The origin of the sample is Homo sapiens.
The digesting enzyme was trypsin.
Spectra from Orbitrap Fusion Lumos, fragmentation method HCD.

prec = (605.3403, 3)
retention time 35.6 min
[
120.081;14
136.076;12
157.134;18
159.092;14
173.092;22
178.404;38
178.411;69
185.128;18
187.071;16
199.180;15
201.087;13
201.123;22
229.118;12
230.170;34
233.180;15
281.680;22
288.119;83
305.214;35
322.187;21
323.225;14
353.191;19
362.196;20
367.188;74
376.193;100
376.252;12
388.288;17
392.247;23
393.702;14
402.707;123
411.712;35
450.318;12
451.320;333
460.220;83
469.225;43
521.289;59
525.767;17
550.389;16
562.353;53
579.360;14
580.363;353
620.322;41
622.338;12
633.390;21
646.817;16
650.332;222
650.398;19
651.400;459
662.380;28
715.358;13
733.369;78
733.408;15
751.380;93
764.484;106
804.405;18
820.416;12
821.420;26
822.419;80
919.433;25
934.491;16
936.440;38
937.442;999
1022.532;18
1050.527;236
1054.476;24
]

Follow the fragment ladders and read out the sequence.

Precursor neutral mass is 1812.999 Da (m/z 605.3403, charge state 3+).

y series, C-terminal end first, starting from the mass of water plus a proton (19.018):
y1 451.320: +432.302 = K(+304.21)
y2 580.363: +129.043 = E
y3 651.400: +71.037 = A
y4 764.484: +113.084 = L/I
Delta (MH+ - last y): 1049.52 = a gap, left open

b series read N-terminus first; origin at a proton (1.007):
b1 392.247: +391.240 = S with the terminal +304.21
b2 521.289: +129.042 = E
b3 650.332: +129.043 = E
b4 751.380: +101.048 = T
b5 822.419: +71.039 = A
b6 937.442: +115.023 = D
b7 1050.527: +113.085 = L/I

The peptide that matches is [+304.2071]-SEETADLLAEK[+304.2071], with a calculated mass of 1812.997 Da. The steps do not tell L from I, so the letters chosen there are not shown by the ladders.

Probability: 99%
Peak annotations: 451.320 = y(1), 580.363 = y(2), 651.400 = y(3), 764.484 = y(4), 392.247 = b(1), 521.289 = b(2), 650.332 = b(3), 751.380 = b(4), 822.419 = b(5), 937.442 = b(6), 1050.527 = b(7), 562.353 = y(2)-H2O, 281.680 = y(2)-H2O++, 633.390 = y(3)-H2O, 733.369 = b(4)-H2O, 804.405 = b(5)-H2O, 919.433 = b(6)-H2O, 622.338 = a(3), 1022.532 = a(7), 157.134 = internal LA-CO, 173.092 = internal TA, 185.128 = internal LA, 187.071 = internal AD, 201.087 = internal AE, 201.123 = internal DL-CO, 229.118 = internal DL, 288.119 = internal TAD, 305.214 = intact tag